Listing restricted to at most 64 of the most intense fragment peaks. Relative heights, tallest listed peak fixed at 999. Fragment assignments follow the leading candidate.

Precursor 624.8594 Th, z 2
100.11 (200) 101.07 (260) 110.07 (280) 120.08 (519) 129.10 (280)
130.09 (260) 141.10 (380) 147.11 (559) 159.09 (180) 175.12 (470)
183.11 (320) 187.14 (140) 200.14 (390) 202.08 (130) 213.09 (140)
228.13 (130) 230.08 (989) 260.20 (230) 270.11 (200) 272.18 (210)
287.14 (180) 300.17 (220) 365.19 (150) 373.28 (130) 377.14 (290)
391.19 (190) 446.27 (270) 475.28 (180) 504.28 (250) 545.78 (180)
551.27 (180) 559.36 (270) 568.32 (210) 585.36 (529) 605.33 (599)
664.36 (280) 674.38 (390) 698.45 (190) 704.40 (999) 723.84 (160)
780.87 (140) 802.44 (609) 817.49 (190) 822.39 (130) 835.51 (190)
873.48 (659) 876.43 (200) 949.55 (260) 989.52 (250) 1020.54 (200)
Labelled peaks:
147.11 → y1
260.20 → y2
373.28 → y3
585.36 → y5
698.45 → y6
835.51 → y7
949.55 → y8
475.28 → y8^2
568.32 → y9^2
300.17 → b2
551.27 → b4
664.36 → b5
876.43 → b7
989.52 → b8
129.10 → y1-H2O
130.09 → y1-NH3
272.18 → a2
365.19 → internal NHL
110.07 → immonium H
159.09 → immonium W
Ranking:
- IWNHLPDIIK: confident, 99%
Molecular formula: C60H93N15O14
Calculated monoisotopic mass: 1247.7026 Da
Mass error: +1.3 ppm
Matched intensity: 33%
Bond coverage: 8 of 9
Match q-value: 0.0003
From protein: Spectrin alpha chain, erythrocytic 1 (Spta1, P08032)
Neutral mass: 1247.704 Da
Order not fixed by the main ion series: P6-D7

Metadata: This sample is of Mus musculus origin. Enzyme: trypsin. Source instrument: Q Exactive.